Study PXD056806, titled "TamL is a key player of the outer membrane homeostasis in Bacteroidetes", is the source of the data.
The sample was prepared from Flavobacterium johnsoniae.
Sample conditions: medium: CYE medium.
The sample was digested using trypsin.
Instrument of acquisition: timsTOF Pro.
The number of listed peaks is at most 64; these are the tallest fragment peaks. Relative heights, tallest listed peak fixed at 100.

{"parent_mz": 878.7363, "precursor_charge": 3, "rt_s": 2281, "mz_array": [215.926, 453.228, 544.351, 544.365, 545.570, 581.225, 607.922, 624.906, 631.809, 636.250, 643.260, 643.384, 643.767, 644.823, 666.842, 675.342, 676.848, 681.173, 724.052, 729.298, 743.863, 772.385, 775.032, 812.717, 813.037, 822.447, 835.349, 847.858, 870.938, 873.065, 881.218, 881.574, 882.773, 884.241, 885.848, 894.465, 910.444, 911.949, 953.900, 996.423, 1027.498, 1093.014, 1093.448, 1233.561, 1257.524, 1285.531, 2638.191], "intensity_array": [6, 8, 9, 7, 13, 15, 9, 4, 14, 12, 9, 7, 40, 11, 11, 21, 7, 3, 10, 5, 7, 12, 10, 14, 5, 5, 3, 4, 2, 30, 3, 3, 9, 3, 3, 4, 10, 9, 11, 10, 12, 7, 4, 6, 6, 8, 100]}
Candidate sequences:
1. AENHEFSFEGHPNNTTYDQLKR (90%)
Modified residues: none
Calculated monoisotopic mass: 2633.1895 Da
Precursor error: -0.9 ppm
Backbone bonds with an ion: 7 of 21
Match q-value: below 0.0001
Source protein: Coproporphyrinogen-III oxidase (SAMN05444388_105287, A0A1M5PB90)
Residues: 137-158
Stretches of unproven order: A1-E5, F6-S7, F8-E9, P12-T16, Y17-D18, Q19-R22
Fragment assignments: y(4) at 544.351 | y(6) at 822.447 | y(11)++ at 675.342 | y(12)++ at 743.863 | y(13)++ at 772.385 | y(15)++ at 910.444 | y(17)++ at 1027.498 | b(5) at 581.225 | b(11) at 1285.531 | b(11)++ at 643.260 | y(11)-NH3++ at 666.842 | b(15)-NH3++ at 847.858 | a(11) at 1257.524 | prec-NH3+++ at 873.065